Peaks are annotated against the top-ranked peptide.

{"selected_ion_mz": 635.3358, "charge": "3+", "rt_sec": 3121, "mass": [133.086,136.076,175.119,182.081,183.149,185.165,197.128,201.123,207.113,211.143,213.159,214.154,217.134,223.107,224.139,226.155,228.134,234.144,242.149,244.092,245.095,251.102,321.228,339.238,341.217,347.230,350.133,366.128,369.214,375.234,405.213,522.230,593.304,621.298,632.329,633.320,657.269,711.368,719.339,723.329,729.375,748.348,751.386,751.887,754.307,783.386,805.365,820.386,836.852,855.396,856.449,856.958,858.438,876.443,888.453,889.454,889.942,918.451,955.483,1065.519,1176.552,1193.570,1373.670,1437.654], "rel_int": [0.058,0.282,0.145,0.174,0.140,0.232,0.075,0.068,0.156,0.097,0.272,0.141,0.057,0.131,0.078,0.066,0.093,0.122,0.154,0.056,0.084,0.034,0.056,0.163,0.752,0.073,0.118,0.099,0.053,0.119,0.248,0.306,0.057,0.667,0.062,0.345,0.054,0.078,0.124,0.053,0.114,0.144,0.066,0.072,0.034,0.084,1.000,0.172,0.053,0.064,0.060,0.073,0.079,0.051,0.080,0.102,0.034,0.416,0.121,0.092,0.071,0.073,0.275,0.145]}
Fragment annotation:
- y1, 175.119
- b2, 226.155
- b3-H2O, 321.228
- b3, 339.238
- y3, 375.234
- y5, 633.320
- y12^2+, 719.339
- y6, 748.348
- y13-CH4SO^2+, 751.386
- y13-CH4SO^2+ M+1, 751.887
- y13^2+, 783.386
- y7, 805.365
- y15-CH4SO^2+, 856.449
- y15-CH4SO^2+ M+1, 856.958
- y15^2+, 888.453
- y8, 918.451
- y9, 1065.519
- y10-NH3, 1176.552
- y10, 1193.570
- y12-CH4SO, 1373.670
- y12, 1437.654
Ranking:
1. KPIKPM[Oxidation]QFLGDEETVR	90%
2. KPIKP[Oxidation]MQFLGDEETVR	10%
Positional isomers that this scan does not fully resolve.
Modified residues: oxidation on M6; Theoretical neutral mass: 1902.9873 Da; Precursor mass error: -0.9 ppm; Backbone bonds with an ion: 12 of 15; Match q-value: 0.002; Protein: Phosphoglycerate mutase 1 (PGAM1, P18669); Residues: 225-240; Residues whose order the peaks leave open: P5-M6, T14-V15

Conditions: The sample was obtained from Homo sapiens. Conditions of this sample: strain: A549; material: cells; extract: PGAM1 immunoprecipitate, in-gel digest. Enzymatic digestion was performed using trypsin. Fragmentation by HCD; spectra measured on Q Exactive HF.